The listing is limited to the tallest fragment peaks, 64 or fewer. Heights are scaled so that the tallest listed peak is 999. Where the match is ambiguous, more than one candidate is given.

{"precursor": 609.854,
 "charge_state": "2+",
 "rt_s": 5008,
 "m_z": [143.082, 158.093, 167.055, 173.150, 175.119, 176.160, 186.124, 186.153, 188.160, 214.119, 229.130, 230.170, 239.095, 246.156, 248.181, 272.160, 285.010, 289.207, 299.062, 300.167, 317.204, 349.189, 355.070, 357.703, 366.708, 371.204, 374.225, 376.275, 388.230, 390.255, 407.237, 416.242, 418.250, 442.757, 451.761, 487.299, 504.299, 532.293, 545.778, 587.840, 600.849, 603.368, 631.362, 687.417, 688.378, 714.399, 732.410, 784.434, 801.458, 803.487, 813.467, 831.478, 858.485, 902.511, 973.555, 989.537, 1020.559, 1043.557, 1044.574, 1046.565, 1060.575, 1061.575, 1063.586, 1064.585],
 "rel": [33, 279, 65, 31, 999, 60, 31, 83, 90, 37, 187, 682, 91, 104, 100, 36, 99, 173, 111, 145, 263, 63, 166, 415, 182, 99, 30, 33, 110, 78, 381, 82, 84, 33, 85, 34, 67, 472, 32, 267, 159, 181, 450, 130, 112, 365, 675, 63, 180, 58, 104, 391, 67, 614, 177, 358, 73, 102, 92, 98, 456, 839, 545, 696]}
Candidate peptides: {"(tmt)-STNVTVAAAR": 0.99}
Modified residues: a TMT 6/10/11-plex tag on the N-terminus
Theoretical neutral mass: 1217.6931 Da
Backbone bonds with an ion: 9 of 9
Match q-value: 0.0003
Protein match: DBIRD complex subunit ZNF326 (ZNF326, Q5BKZ1)
Protein positions: 226-235
Annotation: y1 (175.119); y2 (246.156); y4 (388.230); y5 (487.299); y7 (687.417); y8 (801.458); y9 2+ (451.761); b1 (317.204); b2 (418.250); b3 (532.293); b4 (631.362); b5 (732.410); b6 (831.478); b7 (902.511); b8 (973.555); y1-NH3 (158.093); y2-NH3 (229.130); y3-NH3 (300.167); y4-NH3 (371.204); y8-NH3 (784.434); b5-H2O (714.399); b6-H2O (813.467); a1 (289.207); a2 (390.255); a3 (504.299); a4 (603.368); a6 (803.487); p-H2O 2+ (600.849); internal-AA (143.082); internal-NV-CO (186.124); internal-NV (214.119); internal-TVA (272.160); intact tag (230.170)

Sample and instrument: The sample comes from Homo sapiens. Experimental condition: material: lung tissue; clinical group: never-smoker lung adenocarcinoma without EGFR or ALK alteration; extract: tryptic peptides, high-pH reversed-phase fraction, global proteome; fraction: 10. Digestion protease: trypsin. How were the spectra acquired? On Q Exactive, using HCD.